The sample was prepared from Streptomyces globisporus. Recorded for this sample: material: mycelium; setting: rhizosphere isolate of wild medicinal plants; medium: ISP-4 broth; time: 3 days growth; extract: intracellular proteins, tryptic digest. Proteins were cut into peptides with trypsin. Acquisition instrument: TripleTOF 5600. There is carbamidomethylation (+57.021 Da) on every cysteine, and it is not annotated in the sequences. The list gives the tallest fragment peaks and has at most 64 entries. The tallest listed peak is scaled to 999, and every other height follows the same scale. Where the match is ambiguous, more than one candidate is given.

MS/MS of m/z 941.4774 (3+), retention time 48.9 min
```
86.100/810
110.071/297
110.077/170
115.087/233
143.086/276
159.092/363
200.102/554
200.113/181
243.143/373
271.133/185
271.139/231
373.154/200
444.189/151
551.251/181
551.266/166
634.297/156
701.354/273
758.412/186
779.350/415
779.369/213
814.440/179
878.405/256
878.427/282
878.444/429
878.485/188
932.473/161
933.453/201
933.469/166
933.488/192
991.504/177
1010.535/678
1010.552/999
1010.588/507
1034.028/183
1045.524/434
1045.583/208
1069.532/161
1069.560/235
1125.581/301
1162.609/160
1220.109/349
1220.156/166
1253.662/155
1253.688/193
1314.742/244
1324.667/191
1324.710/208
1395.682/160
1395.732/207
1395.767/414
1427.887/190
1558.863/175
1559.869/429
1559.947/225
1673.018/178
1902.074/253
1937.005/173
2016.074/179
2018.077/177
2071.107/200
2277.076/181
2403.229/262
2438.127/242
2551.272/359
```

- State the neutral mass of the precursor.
  2821.410 Da. Working: subtract the proton mass 1.00728 from the m/z, then multiply by 3.

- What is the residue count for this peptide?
  Peptide length = 27 residues.

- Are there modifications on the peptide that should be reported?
  No, none to report.

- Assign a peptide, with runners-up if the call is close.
  1. AAGALDWAEWWAVAAKDPVLAGPTAER: very high

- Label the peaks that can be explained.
  y7 701.354 | y8 814.440 | y10 1010.552 | y11 1125.581 | y12 1253.688 | y13 1324.710 | y14 1395.767 | y19(2+) 1034.028 | y20(2+) 1069.560 | y21(2+) 1162.609 | y22(2+) 1220.109 | b3 200.102 | b4 271.139 | b26(2+) 1324.667 | a2 115.087 | a4 243.143 | imm W 159.092

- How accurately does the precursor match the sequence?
  Calculated m/z 941.4802 implies an error of -3.0 ppm.

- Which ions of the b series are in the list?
  b3, b4 and b26.